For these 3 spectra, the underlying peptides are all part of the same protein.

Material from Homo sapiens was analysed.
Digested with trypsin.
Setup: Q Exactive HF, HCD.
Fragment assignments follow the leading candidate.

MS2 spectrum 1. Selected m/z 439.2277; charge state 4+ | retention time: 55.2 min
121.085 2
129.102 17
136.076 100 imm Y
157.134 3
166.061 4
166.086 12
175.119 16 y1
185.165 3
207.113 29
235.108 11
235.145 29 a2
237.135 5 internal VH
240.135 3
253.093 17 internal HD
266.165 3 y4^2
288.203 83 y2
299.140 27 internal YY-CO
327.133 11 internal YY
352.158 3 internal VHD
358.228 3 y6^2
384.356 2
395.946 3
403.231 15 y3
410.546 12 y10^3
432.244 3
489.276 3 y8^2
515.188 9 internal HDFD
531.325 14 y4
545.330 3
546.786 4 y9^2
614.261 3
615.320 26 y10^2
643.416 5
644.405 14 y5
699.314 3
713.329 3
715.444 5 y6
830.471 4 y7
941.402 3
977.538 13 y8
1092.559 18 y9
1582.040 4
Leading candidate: VYYVHDFDALKDIR
Reliability: 0.99
Not ruled out: none

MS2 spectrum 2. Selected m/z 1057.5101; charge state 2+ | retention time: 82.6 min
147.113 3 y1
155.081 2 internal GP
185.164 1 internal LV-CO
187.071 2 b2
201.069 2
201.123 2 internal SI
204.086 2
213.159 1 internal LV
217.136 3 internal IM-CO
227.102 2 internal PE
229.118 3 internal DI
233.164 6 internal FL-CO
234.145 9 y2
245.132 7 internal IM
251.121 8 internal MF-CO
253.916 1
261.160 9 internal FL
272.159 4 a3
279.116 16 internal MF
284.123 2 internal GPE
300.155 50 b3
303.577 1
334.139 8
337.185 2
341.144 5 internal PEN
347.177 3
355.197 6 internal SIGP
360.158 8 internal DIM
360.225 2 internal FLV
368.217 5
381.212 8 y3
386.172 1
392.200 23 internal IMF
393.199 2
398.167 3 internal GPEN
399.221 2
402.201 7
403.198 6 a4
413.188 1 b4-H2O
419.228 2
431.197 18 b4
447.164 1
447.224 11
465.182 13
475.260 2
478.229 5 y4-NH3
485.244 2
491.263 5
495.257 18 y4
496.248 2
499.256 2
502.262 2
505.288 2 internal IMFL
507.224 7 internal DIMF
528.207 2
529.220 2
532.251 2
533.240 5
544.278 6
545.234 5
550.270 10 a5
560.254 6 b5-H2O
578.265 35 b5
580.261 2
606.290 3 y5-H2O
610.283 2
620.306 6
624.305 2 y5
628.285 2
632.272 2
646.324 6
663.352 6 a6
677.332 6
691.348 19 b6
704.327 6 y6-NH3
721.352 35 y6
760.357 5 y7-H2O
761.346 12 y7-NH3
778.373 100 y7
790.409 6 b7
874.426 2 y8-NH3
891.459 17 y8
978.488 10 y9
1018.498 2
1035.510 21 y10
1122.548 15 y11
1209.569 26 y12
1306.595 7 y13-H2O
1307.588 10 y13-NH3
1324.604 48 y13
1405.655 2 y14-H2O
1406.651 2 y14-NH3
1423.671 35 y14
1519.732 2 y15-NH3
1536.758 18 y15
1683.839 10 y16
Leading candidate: ADIMFLVDSSGSIGPENFSK
Reliability: 0.99
Not ruled out: none

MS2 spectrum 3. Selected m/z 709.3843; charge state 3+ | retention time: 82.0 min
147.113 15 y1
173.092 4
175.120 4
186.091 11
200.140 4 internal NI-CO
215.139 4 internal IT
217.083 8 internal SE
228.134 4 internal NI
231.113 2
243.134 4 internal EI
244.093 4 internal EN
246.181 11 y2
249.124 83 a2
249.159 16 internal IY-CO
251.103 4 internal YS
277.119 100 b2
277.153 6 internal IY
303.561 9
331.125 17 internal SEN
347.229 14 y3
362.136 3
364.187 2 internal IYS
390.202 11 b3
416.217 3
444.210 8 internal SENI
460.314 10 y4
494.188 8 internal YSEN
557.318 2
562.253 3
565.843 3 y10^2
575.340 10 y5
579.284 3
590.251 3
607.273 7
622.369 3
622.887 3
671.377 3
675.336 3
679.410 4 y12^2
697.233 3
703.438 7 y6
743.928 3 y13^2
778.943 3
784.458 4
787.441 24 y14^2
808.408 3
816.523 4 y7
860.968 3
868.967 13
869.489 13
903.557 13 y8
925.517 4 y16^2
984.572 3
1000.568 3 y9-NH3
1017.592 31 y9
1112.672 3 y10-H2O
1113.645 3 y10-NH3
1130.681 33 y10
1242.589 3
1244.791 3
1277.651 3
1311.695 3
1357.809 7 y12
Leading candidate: FEIYSENILNSLKDITVK
Reliability: 0.99
Not ruled out: none

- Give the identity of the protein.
  Collagen alpha-6(VI) chain (COL6A6, A6NMZ7).